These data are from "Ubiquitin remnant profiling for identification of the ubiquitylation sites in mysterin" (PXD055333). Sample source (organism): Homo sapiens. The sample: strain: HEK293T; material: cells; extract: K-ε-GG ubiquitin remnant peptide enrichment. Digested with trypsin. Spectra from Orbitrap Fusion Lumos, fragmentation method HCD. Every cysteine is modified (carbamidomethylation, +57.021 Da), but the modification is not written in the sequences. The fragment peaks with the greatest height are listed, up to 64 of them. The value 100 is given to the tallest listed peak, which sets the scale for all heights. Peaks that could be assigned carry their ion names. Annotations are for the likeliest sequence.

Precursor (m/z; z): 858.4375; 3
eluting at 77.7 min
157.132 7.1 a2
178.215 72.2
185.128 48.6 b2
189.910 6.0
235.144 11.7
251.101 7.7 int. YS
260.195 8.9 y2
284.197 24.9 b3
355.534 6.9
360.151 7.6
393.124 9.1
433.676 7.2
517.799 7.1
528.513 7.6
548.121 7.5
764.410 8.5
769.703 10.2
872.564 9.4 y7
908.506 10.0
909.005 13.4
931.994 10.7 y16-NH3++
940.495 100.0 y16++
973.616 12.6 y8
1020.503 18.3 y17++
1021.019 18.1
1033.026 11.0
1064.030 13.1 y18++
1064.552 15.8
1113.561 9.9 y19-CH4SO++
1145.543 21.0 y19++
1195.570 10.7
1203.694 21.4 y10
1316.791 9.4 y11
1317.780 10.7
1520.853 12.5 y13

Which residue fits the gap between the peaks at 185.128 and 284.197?
The observed gap, 99.069, agrees with the residue mass of valine (V), 99.068.

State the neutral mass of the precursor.
By the relation M = (m/z − 1.00728) × 3, M is 2572.291 Da.

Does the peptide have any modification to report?
Yes. Modification list: oxidation on M11 and a diglycine remnant of ubiquitin on K16.

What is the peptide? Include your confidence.
* IAVYSCPFDGM[Oxidation]ITETK[GG]GTVLIK (0.90)
* IAVYSCPFDGM[Oxidation]ITETKGTVLIK[GG] (0.05)
The peaks do not settle the modification site.

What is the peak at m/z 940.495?
The ion at m/z 940.495 is y16++, corresponding to the last 16 residues (PFDGMITETKGTVLIK), charge 2+.

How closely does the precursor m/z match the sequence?
By calculation the m/z is 858.4378, which means an error of -0.4 ppm.

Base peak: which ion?
m/z 940.495: y16++, the last 16 residues (PFDGMITETKGTVLIK), charge 2+.